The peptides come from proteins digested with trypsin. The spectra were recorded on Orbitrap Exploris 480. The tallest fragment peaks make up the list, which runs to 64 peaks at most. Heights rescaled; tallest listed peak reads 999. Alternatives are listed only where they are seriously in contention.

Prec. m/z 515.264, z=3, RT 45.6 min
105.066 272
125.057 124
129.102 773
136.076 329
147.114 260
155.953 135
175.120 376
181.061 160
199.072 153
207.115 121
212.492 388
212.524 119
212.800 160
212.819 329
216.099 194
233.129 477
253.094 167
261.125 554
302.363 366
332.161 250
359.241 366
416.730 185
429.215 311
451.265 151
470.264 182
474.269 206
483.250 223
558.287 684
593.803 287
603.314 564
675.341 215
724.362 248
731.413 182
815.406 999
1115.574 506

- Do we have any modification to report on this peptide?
  Modifications to report: none.

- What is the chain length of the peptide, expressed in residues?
  Residues: 14.

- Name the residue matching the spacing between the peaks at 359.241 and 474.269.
  Measured gap 115.028 versus residue mass 115.027: a match to aspartate (D).

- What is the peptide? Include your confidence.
  PPYAPGETKEDIAR [0.99]

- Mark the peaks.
  136.076 is immonium Y; 175.120 is y1; 332.161 is internal PYA; 359.241 is y3; 416.730 is y7(2+); 429.215 is b4; 474.269 is y4; 558.287 is y10(2+); 593.803 is y11(2+); 603.314 is y5; 675.341 is y12(2+); 731.413 is y6; 1115.574 is y10

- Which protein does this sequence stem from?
  L-lactate dehydrogenase (cytochrome) (CYB2, P00175), residues 175 to 188.

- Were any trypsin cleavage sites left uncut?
  1, namely after K9.